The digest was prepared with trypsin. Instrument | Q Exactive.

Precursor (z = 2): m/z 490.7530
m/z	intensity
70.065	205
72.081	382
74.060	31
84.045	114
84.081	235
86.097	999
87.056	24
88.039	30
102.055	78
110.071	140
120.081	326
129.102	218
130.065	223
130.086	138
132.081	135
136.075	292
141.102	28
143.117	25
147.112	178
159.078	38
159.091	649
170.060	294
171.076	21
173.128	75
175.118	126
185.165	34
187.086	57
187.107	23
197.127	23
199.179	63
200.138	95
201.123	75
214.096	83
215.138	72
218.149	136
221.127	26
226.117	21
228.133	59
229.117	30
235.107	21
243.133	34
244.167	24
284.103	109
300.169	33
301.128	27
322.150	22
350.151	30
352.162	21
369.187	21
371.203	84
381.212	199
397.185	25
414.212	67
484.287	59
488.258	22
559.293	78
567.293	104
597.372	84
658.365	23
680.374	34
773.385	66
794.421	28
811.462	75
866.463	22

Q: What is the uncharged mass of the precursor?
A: Computed: 979.491 Da. Method: (m/z − 1.00728) × 2.

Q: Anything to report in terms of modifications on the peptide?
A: No modifications to list.

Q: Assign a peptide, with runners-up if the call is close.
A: WNIWYAK
P(correct): 99%

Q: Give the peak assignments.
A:
- 84.081: immonium K-17
- 86.097: immonium L/I
- 87.056: immonium N
- 129.102: y1-18
- 130.086: y1-17
- 136.075: immonium Y
- 147.112: y1
- 159.091: immonium W
- 200.138: y2-18
- 201.123: y2-17
- 218.149: y2
- 228.133: int. NI
- 235.107: int. YA
- 284.103: b2-17
- 300.169: int. IW
- 301.128: b2
- 350.151: int. WY
- 381.212: y3
- 397.185: b3-17
- 414.212: b3
- 567.293: y4
- 680.374: y5
- 794.421: y6

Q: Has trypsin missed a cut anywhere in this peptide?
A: No missed sites.

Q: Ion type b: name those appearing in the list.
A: b2 and b3.

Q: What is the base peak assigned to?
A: Peak at m/z 86.097, assigned immonium L/I: the immonium ion of leucine or isoleucine.

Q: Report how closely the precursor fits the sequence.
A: Expected m/z 490.7531; deviation -0.1 ppm.